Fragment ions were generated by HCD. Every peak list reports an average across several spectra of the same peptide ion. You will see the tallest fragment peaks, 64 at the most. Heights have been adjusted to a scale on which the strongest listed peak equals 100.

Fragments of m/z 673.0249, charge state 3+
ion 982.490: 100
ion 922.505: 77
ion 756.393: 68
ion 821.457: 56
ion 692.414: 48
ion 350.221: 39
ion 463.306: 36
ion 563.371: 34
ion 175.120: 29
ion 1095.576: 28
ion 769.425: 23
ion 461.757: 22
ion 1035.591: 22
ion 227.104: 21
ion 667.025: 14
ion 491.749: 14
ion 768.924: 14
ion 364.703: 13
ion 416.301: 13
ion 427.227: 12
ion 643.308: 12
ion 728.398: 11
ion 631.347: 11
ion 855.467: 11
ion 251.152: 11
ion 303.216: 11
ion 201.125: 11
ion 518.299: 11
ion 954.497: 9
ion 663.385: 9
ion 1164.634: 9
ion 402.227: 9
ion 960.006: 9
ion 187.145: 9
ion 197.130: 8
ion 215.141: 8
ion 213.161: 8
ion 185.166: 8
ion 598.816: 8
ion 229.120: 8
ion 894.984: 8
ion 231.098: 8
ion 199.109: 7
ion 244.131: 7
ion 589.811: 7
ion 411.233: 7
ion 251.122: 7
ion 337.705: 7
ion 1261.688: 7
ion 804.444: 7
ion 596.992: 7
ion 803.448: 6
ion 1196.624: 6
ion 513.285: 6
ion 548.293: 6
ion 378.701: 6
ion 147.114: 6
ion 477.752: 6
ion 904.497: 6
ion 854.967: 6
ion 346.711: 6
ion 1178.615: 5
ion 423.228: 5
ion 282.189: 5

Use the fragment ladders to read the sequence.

Since the precursor at m/z 673.0249 has charge 3+, its neutral mass is 2016.053 Da.

y series, read from the C-terminus, beginning at water plus a proton (19.018):
y1 175.120: +156.102 = R
y2 303.216: +128.096 = K
y3 416.301: +113.085 = L/I
y4 563.371: +147.070 = F
y5 692.414: +129.043 = E
y6 821.457: +129.043 = E
y7 922.505: +101.048 = T
y8 1035.591: +113.086 = L/I
y9 1164.634: +129.043 = E
y10 1261.688: +97.054 = P
The last y ion falls 755.37 short of MH+, which corresponds to an unresolved gap

With a proton (1.007) as the starting point, the b ladder from the N-terminus reads:
b2 229.120: +228.113 = tentatively D + L/I, or E + V, or M + P, order unknown
b 643.308: +414.188 = an unresolved gap
b 756.393: +113.085 = L/I
b 982.490: +226.097 = tentatively E + P, order unknown
b 1095.576: +113.086 = L/I
b 1196.624: +101.048 = T

These singly charged ions give only part of the sequence: (228.113 Da)(414.188 Da)LPELTEEFLKR. Any L could be I.

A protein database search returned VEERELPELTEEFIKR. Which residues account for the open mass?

228.113: VE, 228.111 by calculation
414.188: ERE, 414.186 by calculation
The peptide's calculated mass is 2016.053 Da.

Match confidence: near certain, 99%
Assigned peaks:
* 982.490 = b8+
* 922.505 = y7+
* 756.393 = b6+
* 821.457 = y6+
* 692.414 = y5+
* 563.371 = y4+
* 175.120 = y1+
* 1095.576 = b9+
* 461.757 = y7++
* 1035.591 = y8+
* 227.104 = int. PE
* 667.025 = precursor-H2O+++
* 491.749 = b8++
* 416.301 = y3+
* 427.227 = b7++
* 643.308 = b5+
* 728.398 = a6+
* 631.347 = y10++
* 303.216 = y2+
* 201.125 = a2+
* 518.299 = y8++
* 954.497 = a8+
* 1164.634 = y9+
* 402.227 = y6-H2O++
* 187.145 = int. LT-CO
* 197.130 = int. LT-H2O
* 215.141 = int. LT
* 598.816 = b10++
* 229.120 = b2+
* 894.984 = y14++
* 231.098 = int. TE
* 199.109 = int. PE-CO
* 589.811 = b10-H2O++
* 411.233 = y6++
* 337.705 = y5-H2O++
* 1261.688 = y10+
* 596.992 = y14+++
* 803.448 = y6-H2O+
* 1196.624 = b10+
* 548.293 = b9++
* 378.701 = b6++
* 904.497 = y7-H2O+
* 346.711 = y5++
* 1178.615 = b10-H2O+
* 282.189 = y4++